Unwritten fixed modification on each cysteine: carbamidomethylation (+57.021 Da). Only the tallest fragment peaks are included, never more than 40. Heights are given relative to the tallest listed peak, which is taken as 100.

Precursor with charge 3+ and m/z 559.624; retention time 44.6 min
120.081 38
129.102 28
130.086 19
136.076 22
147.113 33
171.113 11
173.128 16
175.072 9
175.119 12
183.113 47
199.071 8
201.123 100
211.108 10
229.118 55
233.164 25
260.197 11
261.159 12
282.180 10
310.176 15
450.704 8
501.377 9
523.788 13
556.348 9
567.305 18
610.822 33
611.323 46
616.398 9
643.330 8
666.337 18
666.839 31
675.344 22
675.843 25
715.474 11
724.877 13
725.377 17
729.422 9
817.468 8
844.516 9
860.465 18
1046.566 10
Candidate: EVVESSSDEVDKLLK (0.99)
Modifications: none
Monoisotopic mass: 1675.8516 Da
Cleavages seen: 11 of 14
Organism: Homo sapiens
Observed mass: 1675.850 Da
Peak identities:
| m/z | ion |
|---|---|
| 201.123 | a2 |
| 229.118 | b2 |
| 611.323 | y11^2+i |
| 147.113 | y1 |
| 610.822 | y11^2 |
| 129.102 | y1-H2O |
| 675.843 | y12^2+i |
| 675.344 | y12^2 |
| 130.086 | y1-NH3 |
| 567.305 | y10^2 |
| 666.337 | y12-H2O^2 |
| 725.377 | y13^2+i |
| 310.176 | b3-H2O |
| 724.877 | y13^2 |
| 523.788 | y9^2 |
| 260.197 | y2 |
| 715.474 | y6 |
| 211.108 | b2-H2O |
| 1046.566 | y9 |
| 175.072 | internal SS |
| 616.398 | y5 |
| 844.516 | y7 |
| 501.377 | y4 |

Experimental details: The sample is from Homo sapiens. Fragmentation was carried out by HCD.